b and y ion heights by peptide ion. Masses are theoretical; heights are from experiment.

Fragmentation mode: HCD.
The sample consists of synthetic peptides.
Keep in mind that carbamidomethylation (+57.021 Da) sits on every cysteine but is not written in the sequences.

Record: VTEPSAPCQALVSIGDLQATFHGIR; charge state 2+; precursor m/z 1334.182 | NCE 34
175.119;34% y1
345.224;28% y3
482.283;25% y4
585.288;13% b6
629.352;18% y5
730.399;14% y6
801.437;18% y7
929.495;16% y8
1042.579;66% y9
1157.606;12% y10
1214.628;83% y11
1327.712;24% y12
1414.744;100% y13
1513.812;32% y14
1626.896;22% y15

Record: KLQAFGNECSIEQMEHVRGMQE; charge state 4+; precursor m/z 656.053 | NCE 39
148.060;75% y1
242.186;27% b2
276.119;10% y2
370.245;49% b3
428.708;10% y7^2+
441.282;53% b4
444.732;12% b8^2+
588.350;31% b5
620.282;63% y5
645.372;26% b6
687.300;26% y11^2+
719.350;63% y6
743.842;12% y12^2+
759.415;39% b7
787.359;14% y13^2+
856.409;100% y7
888.457;18% b8
985.452;71% y8
1116.492;59% y9
1244.551;24% y10
1373.594;22% y11

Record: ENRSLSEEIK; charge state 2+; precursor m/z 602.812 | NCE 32
147.113;43% y1
260.197;37% y2
389.239;4% y3
400.194;4% b3
408.696;3% b7^2+
473.217;5% b8^2+
487.226;2% b4
518.282;2% y4
538.291;16% y9^2+
600.310;6% b5
605.314;5% y5
687.342;8% b6
718.398;2% y6
805.430;4% y7
816.385;32% b7
945.427;100% b8
1058.511;21% b9

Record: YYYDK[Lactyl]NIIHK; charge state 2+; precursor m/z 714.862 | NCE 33
147.113;28% y1
284.172;43% y2
327.134;42% b2
397.256;27% y3
412.753;6% y6^2+
470.267;6% y7^2+
490.197;3% b3
510.340;8% y4
551.798;19% y8^2+
605.224;3% b4
624.383;19% y5
633.330;9% y9^2+
824.499;33% y6
919.383;3% b6
939.526;58% y7
1102.589;100% y8
1265.652;14% y9

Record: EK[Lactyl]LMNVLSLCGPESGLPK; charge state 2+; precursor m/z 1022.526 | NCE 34
147.113;59% y1
244.166;89% y2
330.166;100% b2
414.271;13% y4
443.250;71% b3
501.303;26% y5
572.787;36% y11^2+
574.291;13% b4
727.398;26% y7
784.420;54% y8
787.402;20% b6
815.894;20% b14^2+
1356.719;23% y13

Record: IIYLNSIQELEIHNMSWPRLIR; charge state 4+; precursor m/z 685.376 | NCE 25
175.119;2% y1
227.175;40% b2
390.239;16% b3
503.323;3% b4
586.821;3% y9^2+
641.340;5% y15^3+
655.351;9% y10^2+
679.035;7% y16^3+
708.046;16% y17^3+
711.893;7% y11^2+
746.060;47% y18^3+
776.414;9% y12^2+
783.755;26% y19^3+
832.956;9% y13^2+
838.109;100% y20^3+
875.804;5% y21^3+
897.478;14% y14^2+
961.507;31% y15^2+
1018.049;9% y16^2+
1061.565;9% y17^2+
1118.586;17% y18^2+

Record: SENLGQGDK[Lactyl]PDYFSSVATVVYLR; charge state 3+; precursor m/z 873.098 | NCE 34
175.119;20% y1
217.082;15% b2
288.203;8% y2
331.125;26% b3
444.209;12% b4
451.266;15% y3
501.230;8% b5
550.335;31% y4
629.289;10% b6
649.403;22% y5
750.451;49% y6
801.337;4% b8
821.488;100% y7
920.556;24% y8
1001.453;15% b9
1007.588;35% y9
1094.620;44% y10
1213.533;7% b11
1241.689;17% y11
1376.596;5% b12
1404.752;5% y12
1519.779;2% y13
1616.832;7% y14